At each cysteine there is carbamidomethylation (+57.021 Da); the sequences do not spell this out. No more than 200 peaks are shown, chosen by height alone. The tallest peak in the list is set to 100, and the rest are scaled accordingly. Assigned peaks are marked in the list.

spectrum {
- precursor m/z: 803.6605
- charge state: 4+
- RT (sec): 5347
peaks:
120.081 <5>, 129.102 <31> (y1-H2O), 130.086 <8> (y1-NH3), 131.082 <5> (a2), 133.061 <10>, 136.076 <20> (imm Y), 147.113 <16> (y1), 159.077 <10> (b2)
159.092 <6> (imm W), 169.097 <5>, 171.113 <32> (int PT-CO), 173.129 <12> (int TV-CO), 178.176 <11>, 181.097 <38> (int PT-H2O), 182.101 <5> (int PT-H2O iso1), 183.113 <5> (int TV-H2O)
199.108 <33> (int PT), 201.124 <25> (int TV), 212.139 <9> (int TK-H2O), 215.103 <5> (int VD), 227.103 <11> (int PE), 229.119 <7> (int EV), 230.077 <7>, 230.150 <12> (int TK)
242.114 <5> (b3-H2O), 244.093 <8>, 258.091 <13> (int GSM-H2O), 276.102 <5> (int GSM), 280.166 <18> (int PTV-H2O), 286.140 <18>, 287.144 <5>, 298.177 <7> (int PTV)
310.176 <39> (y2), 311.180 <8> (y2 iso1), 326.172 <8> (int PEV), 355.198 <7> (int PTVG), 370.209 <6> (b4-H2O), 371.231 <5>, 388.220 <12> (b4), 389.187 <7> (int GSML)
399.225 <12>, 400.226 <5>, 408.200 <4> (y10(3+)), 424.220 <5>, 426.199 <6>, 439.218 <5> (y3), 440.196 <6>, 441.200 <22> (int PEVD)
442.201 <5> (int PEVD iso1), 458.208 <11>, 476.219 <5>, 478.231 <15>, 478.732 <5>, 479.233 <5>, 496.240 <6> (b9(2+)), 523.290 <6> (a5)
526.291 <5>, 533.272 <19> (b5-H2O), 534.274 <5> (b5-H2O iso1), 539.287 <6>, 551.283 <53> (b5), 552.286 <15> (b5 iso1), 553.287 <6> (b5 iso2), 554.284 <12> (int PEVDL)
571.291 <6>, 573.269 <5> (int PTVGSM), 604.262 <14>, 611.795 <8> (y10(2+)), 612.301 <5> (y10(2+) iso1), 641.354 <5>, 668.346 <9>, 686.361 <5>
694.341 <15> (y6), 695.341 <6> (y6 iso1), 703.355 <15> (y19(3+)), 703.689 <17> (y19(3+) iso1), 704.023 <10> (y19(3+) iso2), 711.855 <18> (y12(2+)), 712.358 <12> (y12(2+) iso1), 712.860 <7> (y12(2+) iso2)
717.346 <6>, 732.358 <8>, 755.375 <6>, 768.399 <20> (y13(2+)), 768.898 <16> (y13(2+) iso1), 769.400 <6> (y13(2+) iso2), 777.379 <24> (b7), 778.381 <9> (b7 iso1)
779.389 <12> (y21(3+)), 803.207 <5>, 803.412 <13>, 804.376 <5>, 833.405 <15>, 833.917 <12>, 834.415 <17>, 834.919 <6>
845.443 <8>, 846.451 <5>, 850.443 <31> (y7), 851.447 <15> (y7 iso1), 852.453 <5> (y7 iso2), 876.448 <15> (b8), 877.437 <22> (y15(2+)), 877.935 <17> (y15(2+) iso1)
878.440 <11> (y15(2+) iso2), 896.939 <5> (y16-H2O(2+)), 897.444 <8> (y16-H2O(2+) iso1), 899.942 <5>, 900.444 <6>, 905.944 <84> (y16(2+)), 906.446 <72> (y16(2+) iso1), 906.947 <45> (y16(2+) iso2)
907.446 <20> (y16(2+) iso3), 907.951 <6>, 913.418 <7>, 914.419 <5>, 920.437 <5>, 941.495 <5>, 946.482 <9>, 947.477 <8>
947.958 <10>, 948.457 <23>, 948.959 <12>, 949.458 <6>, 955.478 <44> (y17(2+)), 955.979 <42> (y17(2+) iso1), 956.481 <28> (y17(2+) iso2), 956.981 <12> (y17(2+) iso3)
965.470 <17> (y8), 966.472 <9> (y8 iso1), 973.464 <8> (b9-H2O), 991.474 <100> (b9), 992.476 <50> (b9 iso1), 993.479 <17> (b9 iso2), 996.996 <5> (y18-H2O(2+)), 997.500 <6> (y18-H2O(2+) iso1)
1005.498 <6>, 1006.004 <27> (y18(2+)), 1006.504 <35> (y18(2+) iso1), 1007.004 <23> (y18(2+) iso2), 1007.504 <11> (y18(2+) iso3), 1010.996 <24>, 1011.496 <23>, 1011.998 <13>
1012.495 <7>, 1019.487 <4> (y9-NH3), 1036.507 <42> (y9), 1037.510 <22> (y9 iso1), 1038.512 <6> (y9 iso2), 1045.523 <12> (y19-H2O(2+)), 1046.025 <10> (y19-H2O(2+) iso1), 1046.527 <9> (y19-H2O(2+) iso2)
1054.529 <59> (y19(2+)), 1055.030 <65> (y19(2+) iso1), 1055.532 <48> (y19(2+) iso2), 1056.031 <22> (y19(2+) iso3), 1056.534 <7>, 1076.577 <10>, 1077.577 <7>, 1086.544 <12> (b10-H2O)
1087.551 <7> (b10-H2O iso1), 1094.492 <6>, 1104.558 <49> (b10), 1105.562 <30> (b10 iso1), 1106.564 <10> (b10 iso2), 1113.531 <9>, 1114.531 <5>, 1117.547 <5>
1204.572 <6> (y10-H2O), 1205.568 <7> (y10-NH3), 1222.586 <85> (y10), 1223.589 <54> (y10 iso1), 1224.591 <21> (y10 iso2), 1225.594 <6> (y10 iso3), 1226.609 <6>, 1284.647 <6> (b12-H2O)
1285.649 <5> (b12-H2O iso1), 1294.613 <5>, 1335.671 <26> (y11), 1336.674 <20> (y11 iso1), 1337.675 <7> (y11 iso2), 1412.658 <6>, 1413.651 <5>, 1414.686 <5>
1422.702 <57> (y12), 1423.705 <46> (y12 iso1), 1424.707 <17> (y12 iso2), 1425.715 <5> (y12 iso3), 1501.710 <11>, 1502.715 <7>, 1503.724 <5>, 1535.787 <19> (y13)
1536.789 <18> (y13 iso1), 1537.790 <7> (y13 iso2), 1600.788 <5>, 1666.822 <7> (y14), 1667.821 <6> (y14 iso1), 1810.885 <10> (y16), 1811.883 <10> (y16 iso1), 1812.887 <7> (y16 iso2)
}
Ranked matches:
1. ASTKYPEVDLPTVGSMLSIWADRPSAEYK	99%
Elemental formula: C144H223N35O46S; Calculated mass: 3210.5907 Da; Share of listed intensity explained: 81%; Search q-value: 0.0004; Peptide ends: one end was not made by the enzyme; Residues whose order the peaks leave open: A1-S2, T3-K4, P6-E7, P24-A26

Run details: The protease here was trypsin. Fragmentation: HCD; instrument: Orbitrap Fusion Lumos.